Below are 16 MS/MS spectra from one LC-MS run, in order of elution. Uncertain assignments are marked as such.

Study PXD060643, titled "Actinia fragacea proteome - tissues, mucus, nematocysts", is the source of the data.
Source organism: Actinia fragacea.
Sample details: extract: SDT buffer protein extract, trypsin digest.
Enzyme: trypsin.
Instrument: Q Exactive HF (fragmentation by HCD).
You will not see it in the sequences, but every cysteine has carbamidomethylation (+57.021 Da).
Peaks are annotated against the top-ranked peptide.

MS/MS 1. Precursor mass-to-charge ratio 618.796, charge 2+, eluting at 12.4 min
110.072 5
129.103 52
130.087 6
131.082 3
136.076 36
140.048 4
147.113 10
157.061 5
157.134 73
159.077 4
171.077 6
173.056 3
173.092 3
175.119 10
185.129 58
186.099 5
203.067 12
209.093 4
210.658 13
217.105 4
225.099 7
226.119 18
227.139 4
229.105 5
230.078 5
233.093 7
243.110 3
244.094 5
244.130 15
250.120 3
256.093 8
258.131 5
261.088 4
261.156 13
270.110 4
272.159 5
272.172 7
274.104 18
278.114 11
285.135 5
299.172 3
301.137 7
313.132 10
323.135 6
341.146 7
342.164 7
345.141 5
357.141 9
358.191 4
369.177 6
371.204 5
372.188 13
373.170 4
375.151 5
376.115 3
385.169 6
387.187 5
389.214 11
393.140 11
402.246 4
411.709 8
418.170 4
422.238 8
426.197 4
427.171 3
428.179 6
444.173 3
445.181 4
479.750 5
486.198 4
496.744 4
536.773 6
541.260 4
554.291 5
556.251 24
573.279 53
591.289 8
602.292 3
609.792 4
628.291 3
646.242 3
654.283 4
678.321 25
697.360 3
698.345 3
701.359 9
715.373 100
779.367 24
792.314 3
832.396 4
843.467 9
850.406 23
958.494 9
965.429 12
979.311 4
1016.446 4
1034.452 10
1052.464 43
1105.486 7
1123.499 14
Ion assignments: no assignments
Potential peptides: unidentified

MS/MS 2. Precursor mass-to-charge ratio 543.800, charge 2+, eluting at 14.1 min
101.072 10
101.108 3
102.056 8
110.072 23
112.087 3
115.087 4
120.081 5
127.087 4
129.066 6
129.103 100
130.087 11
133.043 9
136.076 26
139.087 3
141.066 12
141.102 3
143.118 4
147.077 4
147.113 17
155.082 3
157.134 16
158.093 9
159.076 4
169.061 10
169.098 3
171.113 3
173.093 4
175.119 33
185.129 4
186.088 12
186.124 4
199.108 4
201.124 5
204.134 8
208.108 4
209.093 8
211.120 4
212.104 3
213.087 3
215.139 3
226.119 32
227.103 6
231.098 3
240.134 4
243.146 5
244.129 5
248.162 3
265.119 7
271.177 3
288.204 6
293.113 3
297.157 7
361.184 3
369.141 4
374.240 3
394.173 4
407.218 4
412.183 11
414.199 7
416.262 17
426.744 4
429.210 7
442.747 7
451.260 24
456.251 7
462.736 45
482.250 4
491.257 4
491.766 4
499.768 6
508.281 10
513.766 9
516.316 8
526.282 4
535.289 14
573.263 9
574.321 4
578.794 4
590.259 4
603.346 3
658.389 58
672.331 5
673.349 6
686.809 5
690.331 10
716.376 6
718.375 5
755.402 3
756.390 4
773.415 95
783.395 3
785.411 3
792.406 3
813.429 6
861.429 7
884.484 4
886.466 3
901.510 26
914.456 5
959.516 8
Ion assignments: 773.415 = y(6), 658.389 = y(5), 175.119 = y(1), 901.510 = y(7), 451.260 = y(7) 2+, 416.262 = y(3), 535.289 = precursor-NH3 2+, 186.088 = b(2), 412.183 = b(4)-NH3, 508.281 = y(8) 2+, 101.072 = imm Q, 169.061 = b(2)-NH3, 158.093 = a(2), 102.056 = imm E, 442.747 = y(7)-NH3 2+, 429.210 = b(4), 297.157 = b(3)-NH3, 288.204 = y(2), 499.768 = y(8)-NH3 2+, 756.390 = y(6)-NH3, 884.484 = y(7)-NH3, 101.108 = imm K, 755.402 = y(6)-H2O, 112.087 = imm R-NH3, 271.177 = y(2)-NH3
Potential peptides:
#1 ANKDLEQLR | 98%
Further peaks fit a co-eluting peptide: ARTEDVLER [z=2] - 516.316 = y(4), 573.263 = b(5), 672.331 = b(6), 785.411 = b(7), 861.429 = y(7), 914.456 = b(8)

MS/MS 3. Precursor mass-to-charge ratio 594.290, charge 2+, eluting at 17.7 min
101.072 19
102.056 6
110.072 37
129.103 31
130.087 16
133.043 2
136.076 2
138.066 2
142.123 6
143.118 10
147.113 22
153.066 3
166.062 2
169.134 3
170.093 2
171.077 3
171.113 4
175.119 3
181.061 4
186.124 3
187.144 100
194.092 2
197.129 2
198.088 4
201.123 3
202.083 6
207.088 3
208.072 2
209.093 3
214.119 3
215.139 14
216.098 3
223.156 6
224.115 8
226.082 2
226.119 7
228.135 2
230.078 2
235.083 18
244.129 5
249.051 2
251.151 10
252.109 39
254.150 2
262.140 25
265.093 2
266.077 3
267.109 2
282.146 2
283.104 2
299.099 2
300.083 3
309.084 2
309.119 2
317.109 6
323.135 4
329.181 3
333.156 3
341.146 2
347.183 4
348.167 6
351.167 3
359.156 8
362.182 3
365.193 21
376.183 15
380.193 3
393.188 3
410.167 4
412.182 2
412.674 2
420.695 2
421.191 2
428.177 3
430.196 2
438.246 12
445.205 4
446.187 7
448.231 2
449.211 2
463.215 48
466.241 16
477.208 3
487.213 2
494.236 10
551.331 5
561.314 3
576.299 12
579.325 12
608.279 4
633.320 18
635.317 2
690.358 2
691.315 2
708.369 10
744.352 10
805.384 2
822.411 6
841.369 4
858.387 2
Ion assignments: no assignments
Potential peptides: no peptide assigned

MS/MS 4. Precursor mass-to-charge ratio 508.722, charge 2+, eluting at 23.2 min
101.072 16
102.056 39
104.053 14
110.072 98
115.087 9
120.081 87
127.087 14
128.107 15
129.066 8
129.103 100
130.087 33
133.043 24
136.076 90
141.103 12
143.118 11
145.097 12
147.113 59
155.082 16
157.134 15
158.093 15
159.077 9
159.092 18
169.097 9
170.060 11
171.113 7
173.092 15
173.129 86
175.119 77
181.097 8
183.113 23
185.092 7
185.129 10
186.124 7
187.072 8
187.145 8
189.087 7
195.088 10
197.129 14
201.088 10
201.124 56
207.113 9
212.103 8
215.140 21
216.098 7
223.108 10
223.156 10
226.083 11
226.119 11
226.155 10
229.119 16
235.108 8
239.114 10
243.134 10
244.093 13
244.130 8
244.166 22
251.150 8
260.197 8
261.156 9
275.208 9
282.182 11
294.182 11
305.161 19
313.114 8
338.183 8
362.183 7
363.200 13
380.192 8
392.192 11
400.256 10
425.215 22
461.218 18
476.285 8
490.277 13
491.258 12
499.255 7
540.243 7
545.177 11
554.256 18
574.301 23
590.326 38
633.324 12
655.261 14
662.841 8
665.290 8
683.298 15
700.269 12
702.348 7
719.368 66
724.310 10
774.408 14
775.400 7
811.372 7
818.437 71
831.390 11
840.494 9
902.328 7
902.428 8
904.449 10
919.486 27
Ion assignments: 136.076 = imm Y, 120.081 = imm F, 175.119 = y(1), 102.056 = a(1), 425.215 = y(3), 554.256 = y(4), 158.093 = y(1)-NH3, 683.298 = y(5), 159.077 = a(2), 187.072 = b(2), 665.290 = y(5)-H2O, 338.183 = y(2)
Potential peptides:
#1 EGFEESYR | 95%

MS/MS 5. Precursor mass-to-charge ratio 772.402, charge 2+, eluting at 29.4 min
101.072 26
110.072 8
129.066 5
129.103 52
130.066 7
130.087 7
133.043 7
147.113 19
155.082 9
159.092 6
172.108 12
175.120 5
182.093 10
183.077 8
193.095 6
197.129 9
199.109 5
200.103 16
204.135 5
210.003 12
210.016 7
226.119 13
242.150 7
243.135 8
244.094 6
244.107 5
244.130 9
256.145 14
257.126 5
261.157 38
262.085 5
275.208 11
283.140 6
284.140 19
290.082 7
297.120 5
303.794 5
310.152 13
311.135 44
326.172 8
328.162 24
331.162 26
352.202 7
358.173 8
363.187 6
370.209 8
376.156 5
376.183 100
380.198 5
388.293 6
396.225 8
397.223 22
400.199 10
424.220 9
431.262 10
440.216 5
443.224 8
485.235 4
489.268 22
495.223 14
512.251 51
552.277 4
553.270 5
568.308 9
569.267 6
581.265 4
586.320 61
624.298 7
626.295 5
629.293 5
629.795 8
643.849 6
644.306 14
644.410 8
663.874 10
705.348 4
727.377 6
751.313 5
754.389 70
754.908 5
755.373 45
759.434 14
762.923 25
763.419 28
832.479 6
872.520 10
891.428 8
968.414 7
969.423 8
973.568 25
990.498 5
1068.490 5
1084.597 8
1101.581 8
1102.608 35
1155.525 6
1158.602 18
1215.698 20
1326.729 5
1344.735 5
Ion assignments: no assignments
Potential peptides: not identified
A peptide near this m/z would explain some peaks: QAQIETLDQQLKK [z=2] - 147.113 = y(1), 200.103 = b(2), 275.208 = y(2), 328.162 = b(3), 388.293 = y(3), 644.410 = y(5), 759.434 = y(6), 872.520 = y(7), 973.568 = y(8), 1102.608 = y(9), 1215.698 = y(10)

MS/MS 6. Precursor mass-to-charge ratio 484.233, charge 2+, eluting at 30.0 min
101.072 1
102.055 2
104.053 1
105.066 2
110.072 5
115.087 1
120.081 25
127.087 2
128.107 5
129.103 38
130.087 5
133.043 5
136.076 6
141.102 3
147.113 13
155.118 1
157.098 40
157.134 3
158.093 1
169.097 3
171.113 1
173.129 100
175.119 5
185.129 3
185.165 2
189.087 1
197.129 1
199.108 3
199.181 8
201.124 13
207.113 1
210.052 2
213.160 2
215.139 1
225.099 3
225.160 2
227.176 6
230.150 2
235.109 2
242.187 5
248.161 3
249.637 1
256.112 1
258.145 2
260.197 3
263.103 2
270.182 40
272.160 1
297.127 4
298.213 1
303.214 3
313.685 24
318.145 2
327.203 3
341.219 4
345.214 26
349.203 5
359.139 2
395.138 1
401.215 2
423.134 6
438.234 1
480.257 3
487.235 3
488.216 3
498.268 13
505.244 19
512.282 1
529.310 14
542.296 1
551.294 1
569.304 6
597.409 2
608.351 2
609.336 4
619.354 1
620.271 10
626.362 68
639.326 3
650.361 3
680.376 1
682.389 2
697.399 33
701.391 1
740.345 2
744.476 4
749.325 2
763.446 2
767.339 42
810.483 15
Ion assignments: 173.129 = a(2), 767.339 = y(6), 129.103 = y(1)-H2O, 345.214 = y(3), 120.081 = imm F, 505.244 = y(4), 147.113 = y(1), 201.124 = b(2), 620.271 = y(5), 423.134 = int(FDC), 133.043 = imm C(cam), 130.087 = y(1)-NH3, 327.203 = y(3)-H2O, 248.161 = y(2), 487.235 = y(4)-H2O, 488.216 = y(4)-NH3, 749.325 = y(6)-H2O, 359.139 = int(CPT), 230.150 = y(2)-H2O
Potential peptides:
#1 SIFDCPTK | 99%

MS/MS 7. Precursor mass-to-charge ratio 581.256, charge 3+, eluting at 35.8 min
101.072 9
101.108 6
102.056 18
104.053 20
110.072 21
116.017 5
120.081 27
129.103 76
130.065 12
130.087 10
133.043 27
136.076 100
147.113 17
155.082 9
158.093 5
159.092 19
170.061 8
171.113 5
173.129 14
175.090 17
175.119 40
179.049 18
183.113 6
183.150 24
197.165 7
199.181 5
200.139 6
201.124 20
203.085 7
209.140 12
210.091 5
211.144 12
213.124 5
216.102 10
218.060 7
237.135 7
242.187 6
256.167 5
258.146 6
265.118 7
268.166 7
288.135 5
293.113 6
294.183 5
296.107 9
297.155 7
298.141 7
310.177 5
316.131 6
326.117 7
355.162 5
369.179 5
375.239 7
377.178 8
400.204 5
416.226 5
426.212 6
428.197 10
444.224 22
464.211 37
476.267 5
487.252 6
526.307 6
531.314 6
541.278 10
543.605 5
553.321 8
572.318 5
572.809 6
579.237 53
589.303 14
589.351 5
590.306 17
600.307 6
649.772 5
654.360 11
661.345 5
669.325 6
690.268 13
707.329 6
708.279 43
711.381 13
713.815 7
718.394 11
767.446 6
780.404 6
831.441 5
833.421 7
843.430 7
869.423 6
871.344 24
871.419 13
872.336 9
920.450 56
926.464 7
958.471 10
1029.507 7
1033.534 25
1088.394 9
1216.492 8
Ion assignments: no assignments
Potential peptides: unknown

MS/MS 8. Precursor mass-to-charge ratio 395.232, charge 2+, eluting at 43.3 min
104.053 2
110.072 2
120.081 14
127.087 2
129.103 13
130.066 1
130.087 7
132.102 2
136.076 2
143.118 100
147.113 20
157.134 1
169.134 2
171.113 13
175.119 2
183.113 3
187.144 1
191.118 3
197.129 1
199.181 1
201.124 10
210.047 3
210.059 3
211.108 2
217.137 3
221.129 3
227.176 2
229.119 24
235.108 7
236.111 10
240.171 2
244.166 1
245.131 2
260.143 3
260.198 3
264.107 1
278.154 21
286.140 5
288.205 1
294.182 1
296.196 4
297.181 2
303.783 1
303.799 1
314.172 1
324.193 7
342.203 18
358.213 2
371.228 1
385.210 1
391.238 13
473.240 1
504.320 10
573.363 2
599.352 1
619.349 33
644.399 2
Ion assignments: 143.118 = a(2), 619.349 = y(5), 229.119 = int(ID), 278.154 = y(2), 147.113 = y(1), 342.203 = int(IDI), 171.113 = b(2), 129.103 = y(1)-H2O, 391.238 = y(3), 201.124 = int(ID-CO), 504.320 = y(4), 130.087 = y(1)-NH3, 286.140 = b(3), 217.137 = int(LM-CO), 260.143 = y(2)-H2O, 245.131 = int(LM), 104.053 = imm M, 227.176 = int(IL), 199.181 = int(IL-CO), 473.240 = int(DILM)
Potential peptides:
#1 GIDILMK | 80%

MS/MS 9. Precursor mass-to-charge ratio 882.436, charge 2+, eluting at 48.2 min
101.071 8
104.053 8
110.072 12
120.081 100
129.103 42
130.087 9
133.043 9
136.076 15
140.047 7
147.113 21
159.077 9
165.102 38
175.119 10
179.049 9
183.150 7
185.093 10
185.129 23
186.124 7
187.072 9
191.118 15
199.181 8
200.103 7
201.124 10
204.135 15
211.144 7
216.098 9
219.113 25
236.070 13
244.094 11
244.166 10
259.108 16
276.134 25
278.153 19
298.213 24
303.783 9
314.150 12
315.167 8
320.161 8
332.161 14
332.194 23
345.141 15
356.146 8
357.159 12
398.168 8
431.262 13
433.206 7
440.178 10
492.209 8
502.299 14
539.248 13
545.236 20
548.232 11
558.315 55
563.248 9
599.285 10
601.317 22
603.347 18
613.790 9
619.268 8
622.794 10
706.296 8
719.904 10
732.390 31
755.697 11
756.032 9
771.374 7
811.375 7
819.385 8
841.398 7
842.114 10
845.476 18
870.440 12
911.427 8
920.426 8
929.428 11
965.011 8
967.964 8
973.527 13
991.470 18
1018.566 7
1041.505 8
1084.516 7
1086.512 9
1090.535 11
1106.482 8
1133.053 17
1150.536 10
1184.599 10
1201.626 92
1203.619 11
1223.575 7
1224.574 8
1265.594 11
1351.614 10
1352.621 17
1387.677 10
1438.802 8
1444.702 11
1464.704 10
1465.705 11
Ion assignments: no assignments
Potential peptides: no peptide assigned

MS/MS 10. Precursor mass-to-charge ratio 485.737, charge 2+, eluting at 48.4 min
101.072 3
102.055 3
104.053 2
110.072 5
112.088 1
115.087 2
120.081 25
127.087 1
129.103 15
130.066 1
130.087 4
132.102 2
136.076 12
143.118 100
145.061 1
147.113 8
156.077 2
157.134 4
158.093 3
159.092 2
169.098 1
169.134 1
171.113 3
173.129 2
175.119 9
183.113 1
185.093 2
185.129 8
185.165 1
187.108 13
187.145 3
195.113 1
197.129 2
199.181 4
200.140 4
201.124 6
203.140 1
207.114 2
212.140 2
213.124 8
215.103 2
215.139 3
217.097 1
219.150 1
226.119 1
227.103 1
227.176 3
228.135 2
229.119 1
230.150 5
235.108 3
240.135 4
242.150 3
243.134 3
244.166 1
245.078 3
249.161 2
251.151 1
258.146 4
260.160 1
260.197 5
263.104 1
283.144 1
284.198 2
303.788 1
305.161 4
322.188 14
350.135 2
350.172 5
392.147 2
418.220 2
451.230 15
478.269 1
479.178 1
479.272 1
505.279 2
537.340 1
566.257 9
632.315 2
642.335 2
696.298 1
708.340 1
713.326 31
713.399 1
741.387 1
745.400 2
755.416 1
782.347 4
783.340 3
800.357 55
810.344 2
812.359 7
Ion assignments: no assignments
Potential peptides: no peptide assigned

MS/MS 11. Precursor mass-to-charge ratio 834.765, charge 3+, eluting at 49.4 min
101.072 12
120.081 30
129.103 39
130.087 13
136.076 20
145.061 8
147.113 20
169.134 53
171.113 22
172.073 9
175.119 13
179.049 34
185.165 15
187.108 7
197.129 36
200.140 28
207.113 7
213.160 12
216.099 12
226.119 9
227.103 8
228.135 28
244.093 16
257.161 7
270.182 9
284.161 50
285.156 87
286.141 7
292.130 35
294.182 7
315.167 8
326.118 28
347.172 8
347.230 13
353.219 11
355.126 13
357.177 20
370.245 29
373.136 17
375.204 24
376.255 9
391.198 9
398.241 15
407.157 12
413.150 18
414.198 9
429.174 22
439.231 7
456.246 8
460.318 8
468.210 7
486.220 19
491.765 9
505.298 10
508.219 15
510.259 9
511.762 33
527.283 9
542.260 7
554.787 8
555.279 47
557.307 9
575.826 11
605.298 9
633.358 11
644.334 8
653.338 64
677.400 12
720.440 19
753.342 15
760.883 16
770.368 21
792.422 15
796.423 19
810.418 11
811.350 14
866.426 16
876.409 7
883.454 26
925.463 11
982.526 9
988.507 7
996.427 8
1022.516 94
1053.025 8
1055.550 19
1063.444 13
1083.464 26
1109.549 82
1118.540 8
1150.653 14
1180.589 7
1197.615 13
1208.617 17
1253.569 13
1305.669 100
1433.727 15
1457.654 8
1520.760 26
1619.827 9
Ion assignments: no assignments
Potential peptides: no confident match

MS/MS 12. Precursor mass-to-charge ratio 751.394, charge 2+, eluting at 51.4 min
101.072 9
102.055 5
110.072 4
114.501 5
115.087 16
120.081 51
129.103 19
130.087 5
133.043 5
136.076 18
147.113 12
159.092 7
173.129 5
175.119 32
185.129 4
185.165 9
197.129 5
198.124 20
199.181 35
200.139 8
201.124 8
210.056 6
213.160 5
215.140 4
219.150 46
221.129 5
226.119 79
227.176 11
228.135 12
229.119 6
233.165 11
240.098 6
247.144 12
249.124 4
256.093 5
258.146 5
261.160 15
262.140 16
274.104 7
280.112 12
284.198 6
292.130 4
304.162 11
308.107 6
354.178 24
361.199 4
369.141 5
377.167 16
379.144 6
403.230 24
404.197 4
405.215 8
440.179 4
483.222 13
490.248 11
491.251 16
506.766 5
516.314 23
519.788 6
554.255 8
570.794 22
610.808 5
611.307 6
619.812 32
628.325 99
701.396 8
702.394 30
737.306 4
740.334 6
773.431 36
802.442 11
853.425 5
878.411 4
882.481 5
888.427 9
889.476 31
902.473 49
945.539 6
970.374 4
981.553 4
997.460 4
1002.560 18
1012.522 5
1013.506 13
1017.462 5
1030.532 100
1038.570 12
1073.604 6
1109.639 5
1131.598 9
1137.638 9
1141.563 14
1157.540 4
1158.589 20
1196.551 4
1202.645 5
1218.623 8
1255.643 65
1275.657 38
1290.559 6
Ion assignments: 1030.532 = y(8), 628.325 = y(10) 2+, 226.119 = int(PQ), 1255.643 = y(10), 120.081 = imm F, 902.473 = y(7), 219.150 = a(2), 773.431 = y(6), 619.812 = y(10)-NH3 2+, 175.119 = y(1), 702.394 = y(5), 354.178 = int(PQQ), 403.230 = y(3), 516.314 = y(4), 570.794 = y(9)-H2O 2+, 198.124 = int(PQ-CO), 1158.589 = y(9), 1141.563 = y(9)-NH3, 483.222 = int(PQQE), 1013.506 = y(8)-NH3, 247.144 = b(2), 304.162 = y(2), 185.165 = int(IV-CO), 101.072 = imm Q, 554.255 = int(PQQEA), 201.124 = int(VE-CO), 159.092 = imm W, 740.334 = int(PQQEAW), 229.119 = int(VE), 102.055 = imm E, 197.129 = int(VP), 213.160 = int(IV), 506.766 = y(8)-H2O 2+, 1012.522 = y(8)-H2O
Potential peptides:
#1 FVPQQEAWIVER | 99%

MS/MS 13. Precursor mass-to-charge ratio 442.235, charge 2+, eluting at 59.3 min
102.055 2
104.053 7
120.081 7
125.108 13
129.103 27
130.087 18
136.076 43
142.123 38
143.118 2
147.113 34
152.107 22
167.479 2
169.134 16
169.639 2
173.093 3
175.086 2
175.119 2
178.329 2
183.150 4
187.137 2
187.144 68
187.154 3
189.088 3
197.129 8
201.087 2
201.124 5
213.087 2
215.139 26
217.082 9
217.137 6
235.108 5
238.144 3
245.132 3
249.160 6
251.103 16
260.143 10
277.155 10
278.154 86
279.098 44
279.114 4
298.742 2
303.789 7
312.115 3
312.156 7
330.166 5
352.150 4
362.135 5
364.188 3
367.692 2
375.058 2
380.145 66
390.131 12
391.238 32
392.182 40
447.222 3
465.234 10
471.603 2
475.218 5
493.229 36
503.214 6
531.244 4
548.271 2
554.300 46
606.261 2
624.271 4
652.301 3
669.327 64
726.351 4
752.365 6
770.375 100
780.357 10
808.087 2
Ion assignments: no assignments
Potential peptides: not identified

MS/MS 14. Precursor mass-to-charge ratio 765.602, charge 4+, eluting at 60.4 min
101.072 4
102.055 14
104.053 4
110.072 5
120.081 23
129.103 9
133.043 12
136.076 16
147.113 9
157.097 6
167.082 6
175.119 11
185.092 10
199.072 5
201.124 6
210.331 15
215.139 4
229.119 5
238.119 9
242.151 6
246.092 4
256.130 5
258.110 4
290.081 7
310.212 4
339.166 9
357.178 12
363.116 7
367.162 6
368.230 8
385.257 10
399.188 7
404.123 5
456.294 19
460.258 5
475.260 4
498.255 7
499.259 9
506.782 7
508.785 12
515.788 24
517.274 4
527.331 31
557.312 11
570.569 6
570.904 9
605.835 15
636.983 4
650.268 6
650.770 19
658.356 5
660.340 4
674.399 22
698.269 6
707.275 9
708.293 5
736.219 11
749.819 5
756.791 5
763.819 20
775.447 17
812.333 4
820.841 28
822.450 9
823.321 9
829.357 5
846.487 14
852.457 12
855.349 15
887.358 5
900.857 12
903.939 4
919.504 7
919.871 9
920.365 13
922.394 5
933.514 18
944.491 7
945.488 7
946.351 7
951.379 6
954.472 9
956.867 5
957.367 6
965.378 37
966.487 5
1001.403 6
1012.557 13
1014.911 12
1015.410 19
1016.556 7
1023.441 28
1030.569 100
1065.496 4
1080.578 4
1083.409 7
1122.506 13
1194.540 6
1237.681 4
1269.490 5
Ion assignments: no assignments
Potential peptides: not identified

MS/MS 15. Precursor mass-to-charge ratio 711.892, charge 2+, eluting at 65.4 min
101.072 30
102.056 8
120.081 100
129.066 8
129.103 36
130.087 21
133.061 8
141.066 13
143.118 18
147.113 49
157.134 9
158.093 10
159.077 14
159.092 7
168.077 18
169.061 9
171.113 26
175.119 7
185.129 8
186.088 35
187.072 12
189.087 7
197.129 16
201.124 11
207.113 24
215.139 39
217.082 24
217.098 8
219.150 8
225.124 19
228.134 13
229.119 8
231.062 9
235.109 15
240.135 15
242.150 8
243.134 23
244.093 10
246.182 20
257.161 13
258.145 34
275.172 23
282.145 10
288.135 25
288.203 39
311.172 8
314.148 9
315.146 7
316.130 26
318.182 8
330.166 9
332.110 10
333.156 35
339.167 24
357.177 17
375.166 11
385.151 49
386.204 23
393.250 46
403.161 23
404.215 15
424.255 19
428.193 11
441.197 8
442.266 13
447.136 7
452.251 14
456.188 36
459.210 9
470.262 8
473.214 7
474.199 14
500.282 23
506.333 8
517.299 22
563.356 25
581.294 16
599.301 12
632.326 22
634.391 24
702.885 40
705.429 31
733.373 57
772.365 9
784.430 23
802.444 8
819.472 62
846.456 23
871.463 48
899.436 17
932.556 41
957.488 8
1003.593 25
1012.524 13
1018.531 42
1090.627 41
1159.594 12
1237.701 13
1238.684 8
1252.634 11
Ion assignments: 120.081 = imm F, 819.472 = y(8), 147.113 = y(1), 393.250 = y(3), 1090.627 = y(11), 932.556 = y(9), 702.885 = precursor-H2O 2+, 129.103 = y(1)-H2O, 186.088 = b(2), 333.156 = b(3), 705.429 = y(7), 101.072 = a(1), 171.113 = int(GI), 316.130 = b(3)-NH3, 1003.593 = y(10), 563.356 = y(5), 207.113 = int(FS-CO), 634.391 = y(6), 403.161 = b(4)-NH3, 386.204 = int(SALN), 130.087 = y(1)-NH3, 246.182 = y(2), 168.077 = b(2)-H2O, 143.118 = int(GI-CO), 899.436 = b(10)-H2O, 235.109 = int(FS), 474.199 = b(5)-NH3, 159.077 = int(SA), 1237.701 = y(12), 228.134 = int(LN), 141.066 = int(SA-H2O), 1012.524 = b(11)-H2O, 1159.594 = b(12)-H2O, 158.093 = a(2), 169.061 = b(2)-NH3, 157.134 = int(AL-CO), 314.148 = int(NAAG), 772.365 = b(8)-NH3, 318.182 = int(GIF), 242.150 = int(AGI), 185.129 = int(AL), 129.066 = int(AG), 802.444 = y(8)-NH3, 217.098 = int(FS-H2O), 506.333 = y(4), 473.214 = b(5)-H2O, 315.146 = b(3)-H2O
Potential peptides:
#1 QGFSALNAAGIFVK | 99%

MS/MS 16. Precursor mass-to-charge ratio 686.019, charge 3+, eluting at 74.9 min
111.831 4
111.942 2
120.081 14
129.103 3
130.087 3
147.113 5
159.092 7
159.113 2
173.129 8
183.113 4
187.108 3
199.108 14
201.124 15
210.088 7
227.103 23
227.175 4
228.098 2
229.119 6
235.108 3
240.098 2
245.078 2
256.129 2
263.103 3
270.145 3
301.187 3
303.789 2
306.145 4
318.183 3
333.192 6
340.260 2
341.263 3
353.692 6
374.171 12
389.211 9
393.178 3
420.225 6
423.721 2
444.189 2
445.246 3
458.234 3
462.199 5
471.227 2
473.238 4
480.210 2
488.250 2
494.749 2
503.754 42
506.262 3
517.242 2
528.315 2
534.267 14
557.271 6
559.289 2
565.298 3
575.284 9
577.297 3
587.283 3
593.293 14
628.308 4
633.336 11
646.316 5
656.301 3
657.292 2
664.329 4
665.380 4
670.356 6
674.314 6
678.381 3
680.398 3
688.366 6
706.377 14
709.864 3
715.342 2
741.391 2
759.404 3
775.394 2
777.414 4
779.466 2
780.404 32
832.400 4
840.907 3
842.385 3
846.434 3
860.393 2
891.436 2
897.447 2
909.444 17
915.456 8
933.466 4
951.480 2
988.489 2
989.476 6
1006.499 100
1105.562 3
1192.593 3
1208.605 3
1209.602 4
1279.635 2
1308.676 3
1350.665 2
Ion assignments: 1006.499 = y(8), 503.754 = y(8) 2+, 780.404 = y(6), 227.103 = int(PE), 909.444 = y(7), 201.124 = b(2), 706.377 = b(7), 534.267 = y(4), 120.081 = imm F, 593.293 = b(6), 199.108 = int(PE-CO), 374.171 = int(PEF), 633.336 = y(5), 575.284 = b(6)-H2O, 173.129 = a(2), 159.092 = imm W, 420.225 = y(3), 989.476 = y(8)-NH3, 688.366 = b(7)-H2O, 333.192 = y(2), 674.314 = int(PEFVNS), 147.113 = y(1), 183.113 = b(2)-H2O, 777.414 = b(8), 473.238 = int(VPEF), 933.466 = b(10)-H2O, 306.145 = int(TGF), 318.183 = int(GFI), 393.178 = int(STGF), 129.103 = y(1)-H2O, 678.381 = a(7), 587.283 = int(PEFVN), 130.087 = y(1)-NH3, 1105.562 = y(9), 846.434 = b(9)-H2O, 759.404 = b(8)-H2O, 565.298 = a(6), 1192.593 = y(10), 187.108 = int(SV), 270.145 = b(3)-H2O, 988.489 = y(8)-H2O, 159.113 = int(SV-CO), 1279.635 = y(11), 517.242 = y(4)-NH3, 951.480 = b(10), 494.749 = y(8)-H2O 2+, 891.436 = y(7)-H2O, 1350.665 = y(12)
Potential peptides:
#1 LSSTGFIASSVPEFVNSWK | 99%